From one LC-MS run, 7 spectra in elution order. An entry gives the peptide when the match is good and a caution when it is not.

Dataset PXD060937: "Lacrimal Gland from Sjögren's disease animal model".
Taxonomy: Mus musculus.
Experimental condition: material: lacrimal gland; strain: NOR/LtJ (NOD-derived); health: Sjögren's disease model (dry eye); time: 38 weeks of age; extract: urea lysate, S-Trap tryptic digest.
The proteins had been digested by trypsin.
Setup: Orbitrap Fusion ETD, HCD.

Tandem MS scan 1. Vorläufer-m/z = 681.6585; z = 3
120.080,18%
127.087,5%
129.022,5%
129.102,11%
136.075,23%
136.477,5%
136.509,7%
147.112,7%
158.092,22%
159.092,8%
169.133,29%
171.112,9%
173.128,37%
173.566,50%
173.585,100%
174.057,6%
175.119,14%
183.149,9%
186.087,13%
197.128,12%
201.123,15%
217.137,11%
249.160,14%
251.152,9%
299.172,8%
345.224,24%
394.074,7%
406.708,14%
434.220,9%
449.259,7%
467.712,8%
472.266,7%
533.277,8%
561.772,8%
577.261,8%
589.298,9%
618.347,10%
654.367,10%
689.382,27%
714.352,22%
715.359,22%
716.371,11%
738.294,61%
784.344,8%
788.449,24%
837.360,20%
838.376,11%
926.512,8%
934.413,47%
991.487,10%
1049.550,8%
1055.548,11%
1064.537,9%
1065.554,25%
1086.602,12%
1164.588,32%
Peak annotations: y1 +R at 175.119, y3 +IG at 345.224, y5 +ED at 589.298, y6 +C[+45.9877] at 738.294, y7 +V at 837.360, y8 +P at 934.413, y8^2+ at 467.712, b2 +NA at 186.087, b3 +L at 299.172, b10-NH3 at 991.487, a2 at 158.092, internal C[+45.9877]ED at 394.074
ID: NALVSHLDGTTPVC[+45.9877]EDIGR (good)
Precursor error: -1.2 ppm

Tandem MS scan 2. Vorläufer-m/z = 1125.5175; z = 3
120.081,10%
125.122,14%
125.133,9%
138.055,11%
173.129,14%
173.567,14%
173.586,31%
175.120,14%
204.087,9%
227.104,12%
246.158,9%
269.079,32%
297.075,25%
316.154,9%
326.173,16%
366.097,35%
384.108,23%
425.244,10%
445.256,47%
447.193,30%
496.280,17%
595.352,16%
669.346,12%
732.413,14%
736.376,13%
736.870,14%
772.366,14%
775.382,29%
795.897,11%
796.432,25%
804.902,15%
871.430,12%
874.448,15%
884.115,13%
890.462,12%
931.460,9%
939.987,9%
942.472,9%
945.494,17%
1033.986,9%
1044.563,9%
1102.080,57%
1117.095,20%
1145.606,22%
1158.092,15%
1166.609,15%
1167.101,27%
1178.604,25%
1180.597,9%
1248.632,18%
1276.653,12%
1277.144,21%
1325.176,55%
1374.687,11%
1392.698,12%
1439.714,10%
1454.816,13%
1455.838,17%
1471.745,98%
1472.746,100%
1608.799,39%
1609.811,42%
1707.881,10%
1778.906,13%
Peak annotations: y1 +R at 175.120, y4 +GNV at 445.256, y8 at 775.382, y9 +V at 874.448, y10 +A at 945.494, y11 +V at 1044.563, y12 +T at 1145.606, y15 +GGD at 1374.687, y16 +P at 1471.745, y16^2+ at 736.376, y17 +H at 1608.799, y17^2+ at 804.902, y18 +V at 1707.881, y19 +A at 1778.906, y23^2+ at 1102.080, y24^2+ +E at 1166.609, y26^2+ +GY at 1276.653, y27^2+ +P at 1325.176, y29^2+ +DN at 1439.714, b2 +C[+45.9877]F at 297.075, b3 +S at 384.108, y17-H2O^2+ at 795.897, y24-NH3^2+ at 1158.092, b3-H2O at 366.097, a2 at 269.079, internal SID at 316.154, internal PEV at 326.173, internal PEVV at 425.244, internal PGYE at 447.193, internal PEVVA at 496.280, internal PEVVAV at 595.352, Imm-F at 120.081, y24^2+ iso1 at 1167.101, y26^2+ iso1 at 1277.144, y16 iso1 at 1472.746, y17 iso1 at 1609.811
ID: C[+45.9877]FSIDNPGYEPEVVAVHPGGDTVAVGGTDGNVR (good)
Precursor error: -1.1 ppm

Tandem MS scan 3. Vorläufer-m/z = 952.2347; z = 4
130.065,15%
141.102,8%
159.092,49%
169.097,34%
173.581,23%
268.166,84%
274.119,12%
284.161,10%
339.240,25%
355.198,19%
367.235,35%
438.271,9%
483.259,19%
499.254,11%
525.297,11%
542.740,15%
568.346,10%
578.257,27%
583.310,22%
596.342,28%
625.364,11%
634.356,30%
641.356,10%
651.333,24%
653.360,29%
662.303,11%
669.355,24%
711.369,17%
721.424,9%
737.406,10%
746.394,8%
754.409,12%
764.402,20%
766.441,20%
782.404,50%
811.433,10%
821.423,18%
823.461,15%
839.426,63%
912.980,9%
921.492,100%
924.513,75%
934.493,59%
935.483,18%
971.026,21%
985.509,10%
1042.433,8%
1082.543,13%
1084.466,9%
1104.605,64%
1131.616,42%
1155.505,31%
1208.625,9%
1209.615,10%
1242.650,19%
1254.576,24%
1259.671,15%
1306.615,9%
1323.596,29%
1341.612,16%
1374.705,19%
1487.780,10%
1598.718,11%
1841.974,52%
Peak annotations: y5 at 634.356, y10 at 1131.616, y11 +Q at 1259.671, y12 +D at 1374.705, y13 +I at 1487.780, y17 at 1841.974, y17^2+ at 921.492, y18^2+ +V at 971.026, y21^2+ +PAV at 1104.605, b7 at 764.402, b8 +G at 821.423, b10 +C[+45.9877]N at 1084.466, b10^2+ at 542.740, b11 +A at 1155.505, b11^2+ at 578.257, b12 +V at 1254.576, b13 +S at 1341.612, b15 +WA at 1598.718, y11-NH3 at 1242.650, y17-NH3^2+ at 912.980, b7-H2O at 746.394, b13-H2O at 1323.596, b13-H2O^2+ at 662.303, internal AP-CO at 141.102, internal AP at 169.097, internal PAV at 268.166, internal SW at 274.119, internal PGSL at 355.198, internal PAVV at 367.235, internal PGSLID at 583.310, Imm-W at 159.092
ID: INNAHTIGC[+45.9877]NAVSWAPAVVPGSLIDQPSGQKPNYIK (good)
Precursor error: +0.4 ppm

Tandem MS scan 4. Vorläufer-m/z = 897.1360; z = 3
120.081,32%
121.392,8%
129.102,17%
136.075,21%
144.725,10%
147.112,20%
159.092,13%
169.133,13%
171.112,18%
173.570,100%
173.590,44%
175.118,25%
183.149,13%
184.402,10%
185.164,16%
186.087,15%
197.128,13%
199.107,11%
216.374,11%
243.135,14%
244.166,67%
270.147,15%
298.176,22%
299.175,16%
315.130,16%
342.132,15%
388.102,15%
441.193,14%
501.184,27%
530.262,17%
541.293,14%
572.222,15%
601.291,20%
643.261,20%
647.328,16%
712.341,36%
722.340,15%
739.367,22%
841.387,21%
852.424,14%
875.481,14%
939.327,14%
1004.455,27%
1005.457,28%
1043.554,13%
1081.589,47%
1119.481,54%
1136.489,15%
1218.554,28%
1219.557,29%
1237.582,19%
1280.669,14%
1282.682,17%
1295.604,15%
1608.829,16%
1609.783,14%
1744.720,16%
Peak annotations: y1 +K at 147.112, y2 +P at 244.166, y10 at 1081.589, y10^2+ at 541.293, y12 +SN at 1282.682, b2 +VP at 197.128, b3 +T at 298.176, b6 +AMF at 647.328, b15 at 1608.829, y1-H2O at 129.102, b14-NH3^2+ at 739.367, a2 at 169.133, internal PTA at 270.147, internal PED at 342.132, Imm-F at 120.081
ID: VPTAMFSGLKDFLSNPEDVANLVPK (good)
Precursor error: +1.1 ppm
Looks chimeric with: GQELAFPLSPDWQVDYESYTWR (3+, m/z 896.42): y1 at 175.118, b2 at 186.087, b3 at 315.130, y5 at 712.341, y6 at 841.387, y8 at 1119.481

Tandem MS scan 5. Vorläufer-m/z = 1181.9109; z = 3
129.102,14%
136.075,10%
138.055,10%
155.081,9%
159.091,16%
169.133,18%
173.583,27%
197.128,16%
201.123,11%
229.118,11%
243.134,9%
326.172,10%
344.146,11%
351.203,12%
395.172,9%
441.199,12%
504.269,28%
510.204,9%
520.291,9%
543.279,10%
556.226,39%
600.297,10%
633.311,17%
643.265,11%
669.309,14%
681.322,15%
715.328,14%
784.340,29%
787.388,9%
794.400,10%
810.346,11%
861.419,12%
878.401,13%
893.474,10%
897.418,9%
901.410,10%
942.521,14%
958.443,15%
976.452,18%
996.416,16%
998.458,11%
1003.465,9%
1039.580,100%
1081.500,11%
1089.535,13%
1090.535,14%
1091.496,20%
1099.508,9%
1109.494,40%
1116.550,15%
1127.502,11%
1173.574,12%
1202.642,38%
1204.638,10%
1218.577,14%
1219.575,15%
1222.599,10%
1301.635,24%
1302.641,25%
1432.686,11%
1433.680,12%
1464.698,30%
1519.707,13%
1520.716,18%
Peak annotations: y9 at 942.521, y10 +P at 1039.580, y10^2+ at 520.291, y11 +Y at 1202.642, b7 at 787.388, b9 +SE at 1003.465, b10 +L at 1116.550, b11 +G at 1173.574, b12 +Q at 1301.635, b13 +Y at 1464.698, y1-H2O at 129.102, b6-NH3 at 633.311, b10-NH3 at 1099.508, internal PGPV at 351.203, Imm-Y at 136.075, b12 iso1 at 1302.641
ID: GFFNALHSELGQYPGITFC[+45.9877]NVYPGPVQSDIVK (good)
Precursor error: +3.0 ppm
Looks chimeric with: EPWDGKDGELPVEDDIDLSDVELDDLEKDEL (3+, m/z 1181.54): y4 at 504.269, y7 at 861.419, y8 at 976.452, y9 at 1089.535, b10 at 1127.502, y10 at 1218.577, y13 at 1519.707

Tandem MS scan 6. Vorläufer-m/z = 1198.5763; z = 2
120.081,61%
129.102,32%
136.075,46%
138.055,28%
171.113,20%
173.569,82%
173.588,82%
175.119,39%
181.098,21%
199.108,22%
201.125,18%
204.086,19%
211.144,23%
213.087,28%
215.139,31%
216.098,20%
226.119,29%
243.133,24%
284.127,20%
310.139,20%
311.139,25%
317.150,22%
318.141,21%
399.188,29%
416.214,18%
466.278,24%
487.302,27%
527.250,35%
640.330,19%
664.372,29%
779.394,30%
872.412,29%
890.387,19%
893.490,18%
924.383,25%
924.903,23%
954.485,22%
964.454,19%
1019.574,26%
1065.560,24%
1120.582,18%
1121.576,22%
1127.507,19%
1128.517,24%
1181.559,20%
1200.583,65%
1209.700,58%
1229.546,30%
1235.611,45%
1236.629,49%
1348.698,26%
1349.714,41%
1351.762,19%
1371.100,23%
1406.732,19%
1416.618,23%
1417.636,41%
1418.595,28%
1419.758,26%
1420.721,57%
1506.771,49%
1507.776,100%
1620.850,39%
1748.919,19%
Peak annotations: y6 at 664.372, y7 +D at 779.394, y10 +DLI at 1120.582, y11 +D at 1235.611, y12 +I at 1348.698, y13 +A at 1419.758, y14 +S at 1506.771, b8 at 890.387, y1-H2O at 129.102, y10 iso1 at 1121.576
ID: C[+45.9877]TPTEAQLSAIDDLIDSMSLVK (good)
Precursor error: +2.5 ppm

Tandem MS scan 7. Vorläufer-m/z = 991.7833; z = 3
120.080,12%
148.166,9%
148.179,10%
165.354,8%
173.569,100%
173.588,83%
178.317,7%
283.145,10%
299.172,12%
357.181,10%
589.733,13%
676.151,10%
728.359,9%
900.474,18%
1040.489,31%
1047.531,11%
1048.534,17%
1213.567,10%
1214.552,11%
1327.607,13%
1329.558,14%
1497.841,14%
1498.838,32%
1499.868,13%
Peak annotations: y9 at 1040.489, y12 +DTA at 1327.607, b3 +QVE at 357.181, Imm-F at 120.080
ID: QVEVDAQQC[+45.9877]MLEILDTAGTEQFTAMR (tentative)